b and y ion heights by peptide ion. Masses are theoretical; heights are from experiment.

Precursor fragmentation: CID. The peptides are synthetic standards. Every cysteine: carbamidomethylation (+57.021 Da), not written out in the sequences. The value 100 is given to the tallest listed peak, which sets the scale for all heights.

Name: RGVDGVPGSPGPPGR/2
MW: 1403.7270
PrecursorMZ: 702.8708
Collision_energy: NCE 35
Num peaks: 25
313.198 2 b3
411.217 12 y9^2
426.246 2 y4
428.225 63 b4
483.267 2 y5
485.247 4 b5
546.775 3 y12^2
580.320 7 y6
584.315 10 b6
587.304 3 b13^2
596.309 54 y13^2
624.820 1 y14^2
667.352 5 y7
681.368 5 b7
738.389 2 b8
821.426 13 y9
825.421 10 b9
920.495 1 y10
977.516 100 y11
979.496 8 b11
1076.548 2 b12
1092.543 1 y12
1191.612 3 y13
1230.623 2 b14
1248.633 5 y14

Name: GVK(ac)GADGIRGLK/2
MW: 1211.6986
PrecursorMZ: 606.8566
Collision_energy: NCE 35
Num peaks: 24
260.197 9 y2
317.218 6 y3
327.203 23 b3
384.224 4 b4
415.248 2 y8^2
443.759 2 y9^2
455.261 10 b5
473.319 9 y4
477.262 2 b10^2
528.812 100 y10^2
533.804 3 b11^2
570.288 22 b6
578.346 7 y11^2
586.404 4 y5
627.310 1 b7
643.425 83 y6
740.394 7 b8
758.452 27 y7
829.489 13 y8
886.510 73 y9
896.495 8 b9
953.516 4 b10
1056.616 9 y10
1066.600 22 b11

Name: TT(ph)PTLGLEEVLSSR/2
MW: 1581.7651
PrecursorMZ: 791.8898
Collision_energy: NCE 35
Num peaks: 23
262.151 5 y2
349.183 26 y3
462.267 12 y4
481.169 2 b4
495.267 1 y9^2
561.336 7 y5
594.253 4 b5
602.333 1 y11^2
651.275 100 b6
690.378 8 y6
741.366 2 y13^2
764.359 11 b7
819.421 11 y7
893.402 1 b8
932.505 11 y8
989.526 29 y9
1102.610 3 y10
1121.513 2 b10
1203.658 5 y11
1234.597 2 b11
1300.711 8 y12
1321.629 1 b12
1408.661 1 b13

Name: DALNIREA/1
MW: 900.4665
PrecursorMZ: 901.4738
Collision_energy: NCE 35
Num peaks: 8
414.198 3 b4
488.283 2 y4
527.282 2 b5
602.326 1 y5
683.383 8 b6
715.410 4 y6
786.447 100 y7
812.426 7 b7

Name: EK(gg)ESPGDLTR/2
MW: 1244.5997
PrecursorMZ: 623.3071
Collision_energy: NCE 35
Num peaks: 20
276.167 12 y2
371.672 1 b6^2
372.188 9 b2
373.196 2 y7^2
389.251 24 y3
437.717 2 y8^2
485.727 4 b8^2
501.230 13 b3
504.278 4 y4
536.251 4 b9^2
558.786 9 y9^2
561.299 10 y5
588.262 4 b4
658.352 100 y6
685.315 2 b5
745.384 57 y7
857.364 6 b7
874.427 47 y8
970.448 5 b8
1071.495 2 b9

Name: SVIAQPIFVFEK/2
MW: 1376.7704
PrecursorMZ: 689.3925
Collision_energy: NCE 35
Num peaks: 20
276.155 1 y2
300.192 14 b3
371.229 12 b4
423.224 8 y3
499.287 18 b5
504.282 5 y8^2
522.292 8 y4
539.800 2 y9^2
596.340 48 b6
669.361 5 y5
709.424 2 b7
782.445 1 y6
856.493 6 b8
879.497 100 y7
955.561 7 b9
1007.556 34 y8
1078.593 32 y9
1102.630 2 b10
1191.677 9 y10
1231.672 2 b11

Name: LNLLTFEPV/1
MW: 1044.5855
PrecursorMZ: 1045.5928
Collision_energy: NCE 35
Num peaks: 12
341.218 2 b3
344.182 1 y3
454.302 2 b4
491.250 2 y4
555.350 9 b5
592.298 2 y5
702.419 23 b6
705.382 5 y6
818.466 5 y7
831.461 100 b7
928.514 32 b8
932.509 5 y8

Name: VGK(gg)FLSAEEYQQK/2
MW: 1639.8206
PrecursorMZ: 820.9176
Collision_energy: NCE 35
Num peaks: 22
275.171 3 y2
399.235 26 b3
403.230 5 y3
546.303 27 b4
566.293 22 y4
659.388 59 b5
683.836 2 b11^2
695.336 23 y5
742.873 32 y11^2
746.420 21 b6
747.865 6 b12^2
771.383 14 y12^2
824.378 1 y6
895.416 35 y7
946.499 13 b8
982.448 100 y8
1075.542 14 b9
1095.532 52 y9
1238.605 11 b10
1242.600 48 y10
1366.664 9 b11
1494.722 6 b12

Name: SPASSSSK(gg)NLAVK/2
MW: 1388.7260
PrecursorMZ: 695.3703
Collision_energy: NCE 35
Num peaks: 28
246.181 13 y2
256.129 25 b3
317.218 31 y3
343.161 21 b4
393.745 10 y6^2
430.302 27 y4
437.261 3 y7^2
480.777 19 y8^2
517.225 5 b6
524.293 9 y9^2
537.265 2 b10^2
544.345 41 y5
567.809 34 y10^2
572.783 13 b11^2
603.328 74 y11^2
604.257 14 b7
622.318 23 b12^2
651.854 56 y12^2
786.483 27 y6
846.395 19 b8
873.515 57 y7
960.547 100 y8
1047.579 72 y9
1073.522 33 b10
1134.611 68 y10
1144.559 33 b11
1205.648 25 y11
1243.628 65 b12

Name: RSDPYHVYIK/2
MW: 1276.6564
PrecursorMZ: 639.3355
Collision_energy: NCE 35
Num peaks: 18
244.140 2 b2
260.197 6 y2
359.167 80 b3
378.675 35 b6^2
423.260 21 y3
428.209 76 b7^2
509.741 100 b8^2
522.329 8 y4
566.283 46 b9^2
619.283 10 b5
659.388 4 y5
756.342 16 b6
855.411 31 b7
919.504 87 y7
1018.474 21 b8
1034.531 3 y8
1121.563 2 y9
1131.558 13 b9

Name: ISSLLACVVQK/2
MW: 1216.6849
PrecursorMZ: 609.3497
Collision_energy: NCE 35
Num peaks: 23
201.123 4 b2
275.171 10 y2
288.155 3 b3
352.692 1 y6^2
374.240 21 y3
401.239 21 b4
409.234 4 y7^2
465.776 1 y8^2
473.308 15 y4
509.292 11 y9^2
514.324 38 b5
552.808 4 y10^2
585.361 28 b6
633.339 53 y5
704.376 100 y6
745.391 5 b7
817.460 51 y7
844.460 15 b8
930.544 8 y8
943.528 17 b9
1017.576 21 y9
1071.587 38 b10
1104.608 3 y10

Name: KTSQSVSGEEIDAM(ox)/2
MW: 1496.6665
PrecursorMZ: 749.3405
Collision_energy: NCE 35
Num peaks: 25
237.090 9 y2
317.182 2 b3
352.117 28 y3
445.241 5 b4
465.201 18 y4
517.243 2 b10^2
532.273 7 b5
573.786 2 b11^2
594.244 25 y5
631.341 99 b6
666.818 21 b13^2
718.373 38 b7
723.287 7 y6
775.394 6 b8
780.308 26 y7
867.340 88 y8
904.437 53 b9
966.408 11 y9
1033.480 39 b10
1053.440 14 y10
1146.564 100 b11
1181.499 4 y11
1261.591 46 b12
1268.531 5 y12
1332.628 60 b13

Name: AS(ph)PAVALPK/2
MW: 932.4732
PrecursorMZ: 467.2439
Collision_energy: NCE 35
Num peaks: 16
147.113 3 y1
239.043 37 b2
244.166 37 y2
336.096 1 b3
348.226 59 y7^2
357.250 21 y3
407.133 8 b4
428.287 61 y4
431.725 8 y8^2
506.201 25 b5
527.355 10 y5
577.238 4 b6
598.392 4 y6
690.322 26 b7
695.445 100 y7
787.375 2 b8